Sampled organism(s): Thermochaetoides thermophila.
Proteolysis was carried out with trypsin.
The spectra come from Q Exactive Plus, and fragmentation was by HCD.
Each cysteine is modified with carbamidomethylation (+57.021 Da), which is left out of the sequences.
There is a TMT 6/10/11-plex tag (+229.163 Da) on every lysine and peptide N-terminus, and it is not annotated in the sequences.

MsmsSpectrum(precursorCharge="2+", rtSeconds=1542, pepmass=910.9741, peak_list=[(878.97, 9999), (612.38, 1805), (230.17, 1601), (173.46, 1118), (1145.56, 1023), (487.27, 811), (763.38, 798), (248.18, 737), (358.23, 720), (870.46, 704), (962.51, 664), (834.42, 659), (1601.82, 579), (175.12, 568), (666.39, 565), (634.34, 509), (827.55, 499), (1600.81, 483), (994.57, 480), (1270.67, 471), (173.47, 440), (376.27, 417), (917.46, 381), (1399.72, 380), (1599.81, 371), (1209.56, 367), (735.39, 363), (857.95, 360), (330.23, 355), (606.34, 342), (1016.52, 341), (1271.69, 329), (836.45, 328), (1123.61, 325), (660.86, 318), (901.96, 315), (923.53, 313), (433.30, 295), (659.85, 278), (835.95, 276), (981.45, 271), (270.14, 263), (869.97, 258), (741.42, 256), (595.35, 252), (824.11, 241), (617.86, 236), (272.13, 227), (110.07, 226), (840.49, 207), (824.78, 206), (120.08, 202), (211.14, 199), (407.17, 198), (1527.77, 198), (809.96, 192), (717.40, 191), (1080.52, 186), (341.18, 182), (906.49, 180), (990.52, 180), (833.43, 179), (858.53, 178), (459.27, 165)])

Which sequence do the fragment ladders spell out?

The precursor, m/z 910.9741 with charge state 2+, has neutral mass 1819.934 Da.

Here is the y series, read from the C-terminus and starting from water plus a proton (19.018):
y1 175.12: +156.10 = R
y? 612.38: +437.26 = a gap that this step does not resolve
y? 741.42: +129.04 = E
y? 840.49: +99.07 = V
Delta mass, final y ion to intact peptide (MH+): 980.45 = a gap that this step does not resolve

We read the b series from the N-terminus, starting from a proton (1.007):
b1 358.23: +357.22 = Q with the terminal +229.16
b2 487.27: +129.04 = E
b3 634.34: +147.07 = F
b4 763.38: +129.04 = E
b5 834.42: +71.04 = A
b6 981.45: +147.03 = M(+15.99)
b7 1080.52: +99.07 = V
b8 1209.56: +129.04 = E

So far the sequence reads QEFEAM(ox)VE[gap 437.26]R, with masses in place of the unread parts.

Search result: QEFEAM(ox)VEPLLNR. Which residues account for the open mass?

437.26 = PLLN (calculated 437.264)
Peptide mass: 1819.934 Da (calculated).

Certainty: 0.99
Ions assigned: [(120.08, "Imm-F"), (175.12, "y1"), (230.17, "cleaved tag"), (272.13, "y2-NH3"), (330.23, "a1"), (358.23, "b1"), (459.27, "a2"), (487.27, "b2"), (595.35, "y5-NH3"), (606.34, "a3"), (612.38, "y5"), (634.34, "b3"), (735.39, "a4"), (741.42, "y6"), (763.38, "b4"), (834.42, "b5"), (840.49, "y7"), (878.97, "precursor-CH4SO++"), (901.96, "precursor-H2O++"), (917.46, "b6-CH4SO"), (923.53, "y8-CH4SO"), (981.45, "b6"), (994.57, "y9-CH4SO"), (1016.52, "b7-CH4SO"), (1080.52, "b7"), (1123.61, "y10-CH4SO"), (1145.56, "b8-CH4SO"), (1209.56, "b8"), (1270.67, "y11-CH4SO"), (1399.72, "y12-CH4SO")]